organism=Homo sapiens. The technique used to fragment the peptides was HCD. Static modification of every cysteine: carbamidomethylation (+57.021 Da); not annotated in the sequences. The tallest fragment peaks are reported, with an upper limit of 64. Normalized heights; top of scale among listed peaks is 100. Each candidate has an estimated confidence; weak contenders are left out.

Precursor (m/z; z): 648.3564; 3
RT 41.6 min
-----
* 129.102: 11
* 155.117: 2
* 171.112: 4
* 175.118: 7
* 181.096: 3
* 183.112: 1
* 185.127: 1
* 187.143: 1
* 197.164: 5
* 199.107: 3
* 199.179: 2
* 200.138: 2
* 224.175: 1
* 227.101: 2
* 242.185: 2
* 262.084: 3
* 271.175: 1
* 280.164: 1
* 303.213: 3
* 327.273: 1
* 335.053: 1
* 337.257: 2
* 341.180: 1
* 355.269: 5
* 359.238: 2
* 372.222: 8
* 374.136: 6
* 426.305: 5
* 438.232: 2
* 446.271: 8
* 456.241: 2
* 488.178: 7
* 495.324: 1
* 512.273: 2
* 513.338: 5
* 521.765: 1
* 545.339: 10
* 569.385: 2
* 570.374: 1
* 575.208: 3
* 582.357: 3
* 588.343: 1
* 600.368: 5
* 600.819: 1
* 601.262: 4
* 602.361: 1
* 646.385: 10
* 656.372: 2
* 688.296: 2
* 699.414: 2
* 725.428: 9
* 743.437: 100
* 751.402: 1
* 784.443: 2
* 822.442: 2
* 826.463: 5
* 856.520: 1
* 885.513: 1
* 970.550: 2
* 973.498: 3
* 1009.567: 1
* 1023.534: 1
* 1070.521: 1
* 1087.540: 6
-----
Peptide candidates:
1. KIIASSPEM[Oxidation]NLPTVSALR	confident, 99%
Calculated monoisotopic mass: 1942.0557 Da | Source protein: Pyrroline-5-carboxylate reductase 2 (PYCR2, Q96C36) | Position in protein: 29-46 | Measured neutral mass: 1942.047 Da
Assignments: 175.118 -> y1; 359.238 -> y3; 446.271 -> y4; 545.339 -> y5; 646.385 -> y6; 743.437 -> y7; 372.222 -> y7++; 856.520 -> y8; 242.185 -> b2; 355.269 -> b3; 426.305 -> b4; 513.338 -> b5; 600.368 -> b6; 826.463 -> b8; 973.498 -> b9; 1087.540 -> b10; 600.819 -> b11++; 271.175 -> y2-NH3; 725.428 -> y7-H2O; 224.175 -> b2-H2O; 337.257 -> b3-H2O; 495.324 -> b5-H2O; 582.357 -> b6-H2O; 1070.521 -> b10-NH3; 327.273 -> a3; 171.112 -> int. PT-CO; 181.096 -> int. PT-H2O; 185.127 -> int. IA; 199.107 -> int. PT; 227.101 -> int. PE; 262.084 -> int. M[Oxidation]N; 374.136 -> int. PEM[Oxidation]; 456.241 -> int. PTVSA; 488.178 -> int. PEM[Oxidation]N; 601.262 -> int. PEM[Oxidation]NL